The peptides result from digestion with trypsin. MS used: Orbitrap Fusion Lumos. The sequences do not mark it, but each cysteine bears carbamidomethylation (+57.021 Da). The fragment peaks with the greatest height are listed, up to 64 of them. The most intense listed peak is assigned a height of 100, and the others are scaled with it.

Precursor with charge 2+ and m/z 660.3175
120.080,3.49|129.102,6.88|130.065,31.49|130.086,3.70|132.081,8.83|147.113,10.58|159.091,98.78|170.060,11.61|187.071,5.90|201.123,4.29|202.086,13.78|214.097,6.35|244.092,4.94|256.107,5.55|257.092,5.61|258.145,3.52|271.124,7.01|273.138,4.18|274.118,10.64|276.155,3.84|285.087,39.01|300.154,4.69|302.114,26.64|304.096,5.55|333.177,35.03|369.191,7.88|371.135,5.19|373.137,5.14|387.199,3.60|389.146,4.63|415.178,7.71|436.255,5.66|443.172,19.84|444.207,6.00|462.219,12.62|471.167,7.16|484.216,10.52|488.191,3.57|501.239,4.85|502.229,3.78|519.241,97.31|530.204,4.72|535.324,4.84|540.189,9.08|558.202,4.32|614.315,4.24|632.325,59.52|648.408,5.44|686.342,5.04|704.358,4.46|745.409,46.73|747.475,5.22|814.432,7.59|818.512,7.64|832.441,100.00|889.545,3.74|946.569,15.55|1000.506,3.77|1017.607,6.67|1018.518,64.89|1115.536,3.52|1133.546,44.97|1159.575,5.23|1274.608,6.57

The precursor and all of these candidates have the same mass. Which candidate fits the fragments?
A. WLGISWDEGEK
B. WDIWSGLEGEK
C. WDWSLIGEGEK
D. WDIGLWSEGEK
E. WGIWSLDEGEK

Select C (WDWSLIGEGEK). The b and y ion matches total 5 for A, 8 for B, 12 for C, 7 for D and 5 for E.

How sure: very high
Marked peaks: y8 832.44, immonium W 159.09, y5 519.24, y9 1018.52, y6 632.33, y7 745.41, y10 1133.55, y3 333.18, b2 302.11, y4 462.22, a2 274.12, y1 147.11, WSL-H2O internal 369.19, y8-H2O 814.43, y1-H2O 129.10, y4-H2O 444.21, GE internal 187.07, DWS-H2O internal 371.14, GEGE internal 373.14, GEG internal 244.09, IGE internal 300.15, DWS internal 389.15, SL internal 201.12, y6-H2O 614.32, y2 276.16, DWSL internal 502.23, y9-H2O 1000.51, y1-NH3 130.09, WSL internal 387.20, b3 488.19, y2-H2O 258.15, y10-H2O 1115.54
Probable second peptide in the scan: GDMAGAAVIVAAFK (2+), giving b3 304.10, y4 436.26, y5 535.32, y6 648.41, y7 747.48, y8 818.51, y9 889.55, y10 946.57, y11 1017.61